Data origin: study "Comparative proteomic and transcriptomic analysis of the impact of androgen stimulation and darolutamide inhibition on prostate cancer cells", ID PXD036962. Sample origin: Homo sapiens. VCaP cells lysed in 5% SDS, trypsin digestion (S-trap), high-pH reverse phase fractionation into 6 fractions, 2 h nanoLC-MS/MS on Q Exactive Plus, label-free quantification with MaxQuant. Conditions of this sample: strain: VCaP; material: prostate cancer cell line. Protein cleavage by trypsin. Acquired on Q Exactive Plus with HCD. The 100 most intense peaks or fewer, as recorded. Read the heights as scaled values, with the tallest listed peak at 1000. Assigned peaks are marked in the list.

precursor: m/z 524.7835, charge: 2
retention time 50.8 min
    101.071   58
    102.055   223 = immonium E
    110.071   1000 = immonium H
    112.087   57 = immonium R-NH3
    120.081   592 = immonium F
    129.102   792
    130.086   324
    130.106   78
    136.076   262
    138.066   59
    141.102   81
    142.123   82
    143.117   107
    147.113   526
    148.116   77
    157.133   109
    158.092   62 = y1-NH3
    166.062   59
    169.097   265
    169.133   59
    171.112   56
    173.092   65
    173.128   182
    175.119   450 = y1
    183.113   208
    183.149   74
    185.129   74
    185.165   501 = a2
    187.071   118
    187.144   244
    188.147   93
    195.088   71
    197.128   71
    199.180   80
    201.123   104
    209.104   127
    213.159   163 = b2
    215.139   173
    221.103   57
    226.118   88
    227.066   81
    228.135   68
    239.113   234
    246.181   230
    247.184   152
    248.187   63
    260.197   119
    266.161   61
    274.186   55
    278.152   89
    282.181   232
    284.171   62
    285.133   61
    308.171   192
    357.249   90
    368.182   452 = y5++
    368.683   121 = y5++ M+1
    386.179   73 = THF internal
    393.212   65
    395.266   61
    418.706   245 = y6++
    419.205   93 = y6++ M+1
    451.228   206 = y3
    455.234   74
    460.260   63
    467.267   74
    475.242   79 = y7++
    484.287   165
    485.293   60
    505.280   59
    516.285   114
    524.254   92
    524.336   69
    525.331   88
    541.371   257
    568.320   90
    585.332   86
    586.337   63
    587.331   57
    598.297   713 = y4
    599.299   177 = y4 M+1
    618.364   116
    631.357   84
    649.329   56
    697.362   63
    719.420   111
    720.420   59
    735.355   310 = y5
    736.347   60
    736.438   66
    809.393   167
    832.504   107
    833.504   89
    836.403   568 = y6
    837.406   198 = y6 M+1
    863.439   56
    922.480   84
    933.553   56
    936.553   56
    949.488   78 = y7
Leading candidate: VLTHFFER (confidence 99%)
Modifications: none | Elemental formula: C50H73N13O12 | Intensity explained: 40% | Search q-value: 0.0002 | Protein match: Xaa-Arg dipeptidase (PM20D2, Q8IYS1) | Position in protein: 61-68 | Organism: Homo sapiens | Precursor neutral mass: 1047.552 Da